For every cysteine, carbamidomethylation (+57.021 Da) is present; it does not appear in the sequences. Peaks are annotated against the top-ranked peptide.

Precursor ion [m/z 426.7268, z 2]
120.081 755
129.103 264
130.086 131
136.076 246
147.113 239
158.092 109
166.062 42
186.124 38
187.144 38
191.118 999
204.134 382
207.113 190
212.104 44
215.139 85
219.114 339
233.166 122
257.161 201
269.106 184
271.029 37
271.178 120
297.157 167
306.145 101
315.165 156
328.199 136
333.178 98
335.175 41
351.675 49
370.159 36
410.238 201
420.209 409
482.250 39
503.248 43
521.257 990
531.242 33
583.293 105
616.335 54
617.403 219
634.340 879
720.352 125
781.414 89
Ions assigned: 191.118 a2, 521.257 y5, 634.340 y6, 120.081 Imm-F, 420.209 y4, 204.134 y2, 219.114 b2, 129.103 y1-H2O, 147.113 y1, 315.165 y3-H2O, 130.086 y1-NH3, 333.178 y3, 781.414 y7, 215.139 IT internal, 616.335 y6-H2O, 503.248 y5-H2O, 187.144 IT-CO internal, 186.124 y2-H2O
Assignment: AFITSEGK
Assignment confidence: high
Mods: none
Theoretical neutral mass: 851.4389 Da
Matched intensity: 70%
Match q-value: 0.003
Species: Trichoplusia ni
Neutral mass: 851.439 Da

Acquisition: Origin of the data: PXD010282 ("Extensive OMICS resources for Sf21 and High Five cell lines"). Species listed for the study: Spodoptera frugiperda and Trichoplusia ni. The sample: strain: High Five; material: cells; extract: tryptic peptides, high pH reversed-phase prefractionated; method: MaxQuant Andromeda peak list, HCD FTMS. Protease for the digest: trypsin. Processing: isotope clusters collapsed and converted to charge 1; other peaks left as measured.